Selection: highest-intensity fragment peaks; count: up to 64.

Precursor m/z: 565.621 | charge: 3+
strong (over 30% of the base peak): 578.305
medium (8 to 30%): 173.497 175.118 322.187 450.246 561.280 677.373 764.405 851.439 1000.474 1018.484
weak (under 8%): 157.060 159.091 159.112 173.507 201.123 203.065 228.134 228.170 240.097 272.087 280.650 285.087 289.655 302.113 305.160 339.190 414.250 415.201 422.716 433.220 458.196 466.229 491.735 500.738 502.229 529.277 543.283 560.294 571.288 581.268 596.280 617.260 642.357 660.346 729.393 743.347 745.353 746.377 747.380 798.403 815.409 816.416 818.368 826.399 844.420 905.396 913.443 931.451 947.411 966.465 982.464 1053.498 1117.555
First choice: VKWDISDSSVQQFR
Confidence in the match: 99%
Modified residues: none | Chemical formula: C75H115N21O24 | Calculated monoisotopic mass: 1693.8424 Da | Intensity explained: 81% | Cleavages seen: 12 of 13 | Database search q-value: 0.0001 | Measured neutral mass: 1693.841 Da
Assigned peaks: immonium W 159.091; y1 175.118; internal IS 201.123; internal SD 203.065; internal VQ 228.134; b2 228.170; y4^2+ 289.655; internal WD 302.113; y2-NH3 305.160; y2 322.187; y5^2+ 339.190; b3 414.250; internal WDI 415.201; b7^2+ 422.716; y3-NH3 433.220; y3 450.246; b8^2+ 466.229; b9-H2O^2+ 500.738; internal WDIS 502.229; b4 529.277; y4-H2O 560.294; y4-NH3 561.280; y4 578.305; b5 642.357; y5-NH3 660.346; y5 677.373; b6 729.393; y6-NH3 747.380; y6 764.405; b7 844.420; y7 851.439; b8-H2O 913.443; b8 931.451; y8 966.465; b9-H2O 1000.474; b9 1018.484; y9 1053.498; b10 1117.555

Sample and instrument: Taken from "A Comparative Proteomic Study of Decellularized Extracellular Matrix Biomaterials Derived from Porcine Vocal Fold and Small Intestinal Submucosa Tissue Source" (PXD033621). Source organism: Sus scrofa. Sample details: material: small intestinal submucosa; treatment: decellularized (commercial). Digestion: trypsin. The instrument in this experiment was Orbitrap Fusion.